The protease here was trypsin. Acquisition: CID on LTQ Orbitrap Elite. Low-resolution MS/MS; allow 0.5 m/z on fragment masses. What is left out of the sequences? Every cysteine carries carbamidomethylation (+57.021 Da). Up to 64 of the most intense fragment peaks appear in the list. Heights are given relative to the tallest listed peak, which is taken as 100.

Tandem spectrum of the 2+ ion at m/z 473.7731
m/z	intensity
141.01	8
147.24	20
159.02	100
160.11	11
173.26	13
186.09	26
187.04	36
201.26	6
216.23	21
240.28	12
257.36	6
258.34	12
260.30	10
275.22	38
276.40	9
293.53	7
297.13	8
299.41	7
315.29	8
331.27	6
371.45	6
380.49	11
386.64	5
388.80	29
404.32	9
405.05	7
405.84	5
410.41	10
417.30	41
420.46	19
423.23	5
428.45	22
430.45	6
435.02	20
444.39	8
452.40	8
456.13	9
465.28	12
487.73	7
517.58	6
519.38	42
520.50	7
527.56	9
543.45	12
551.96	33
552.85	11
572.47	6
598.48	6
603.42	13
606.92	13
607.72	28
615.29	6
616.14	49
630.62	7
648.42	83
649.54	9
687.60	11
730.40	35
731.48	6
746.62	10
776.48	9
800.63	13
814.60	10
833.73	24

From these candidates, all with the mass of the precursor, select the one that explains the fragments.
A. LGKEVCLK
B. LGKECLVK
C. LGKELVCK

LGKEVCLK, listed as A.

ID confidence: very high, 99%
Marked peaks:
147.24 y1
260.30 y2
420.46 y3
519.38 y4
648.42 y5
776.48 y6
833.73 y7
417.30 y7²⁺
299.41 b3
428.45 b4
527.56 b5
687.60 b6
800.63 b7
630.62 y5-H2O
410.41 b4-H2O
520.50 y4+i
649.54 y5+i